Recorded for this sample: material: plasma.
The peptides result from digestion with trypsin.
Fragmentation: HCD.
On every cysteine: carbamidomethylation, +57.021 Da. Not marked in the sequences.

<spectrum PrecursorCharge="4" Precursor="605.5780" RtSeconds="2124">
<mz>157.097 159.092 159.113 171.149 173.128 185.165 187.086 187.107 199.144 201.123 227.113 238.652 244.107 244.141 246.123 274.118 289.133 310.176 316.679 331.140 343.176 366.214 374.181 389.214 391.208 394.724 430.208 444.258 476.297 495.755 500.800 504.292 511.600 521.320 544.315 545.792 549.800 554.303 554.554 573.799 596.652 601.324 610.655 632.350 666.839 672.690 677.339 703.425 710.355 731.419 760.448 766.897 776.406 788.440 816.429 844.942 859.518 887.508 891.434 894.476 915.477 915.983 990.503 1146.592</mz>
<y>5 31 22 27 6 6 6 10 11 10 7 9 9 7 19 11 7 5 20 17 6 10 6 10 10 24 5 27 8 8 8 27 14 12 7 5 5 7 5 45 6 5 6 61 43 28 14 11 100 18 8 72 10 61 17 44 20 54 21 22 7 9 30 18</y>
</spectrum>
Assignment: SRFIQVGVISWGVVDVCKNQK, almost certain, 99%
Modifications: only the fixed ones
Chemical formula: C108H175N31O30S
Theoretical neutral mass: 2418.2842 Da
Intensity explained: 88%
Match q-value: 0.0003
Residues whose order the peaks leave open: S1-R2, G12-V13, C17-K18, N19-K21
Annotation: y12++ = 710.355, y13++ = 766.897, b7+ = 788.440, b5+ = 632.350, b8+ = 887.508, y10++ = 573.799, y15++ = 844.942, y11++ = 666.839, immonium W = 159.092, y8+ = 990.503, b8++ = 444.258, int. VV-CO = 171.149, b4+ = 504.292, b7++ = 394.724, y16++ = 894.476, y7+ = 891.434, a8+ = 859.518, b5++ = 316.679, int. SW-CO = 246.123, y10+ = 1146.592, b6+ = 731.419, int. SWG = 331.140, y14++ = 816.429, y5+ = 677.339, y13+++ = 511.600, int. SW = 274.118, int. VV = 199.144, a6+ = 703.425, b3+ = 391.208, b6++ = 366.214, int. IS = 201.123, y3+ = 389.214, y6+ = 776.406, int. WG = 244.107, a4+ = 476.297, y8++ = 495.755, a7+ = 760.448, b9++ = 500.800, b10++ = 544.315, int. CK = 289.133, b2+ = 244.141, b2-NH3+ = 227.113, y16+++ = 596.652, b3-NH3+ = 374.181, int. IS-CO = 173.128, int. WGV = 343.176, int. SWGV = 430.208, int. VG = 157.097, precursor-NH3++++ = 601.324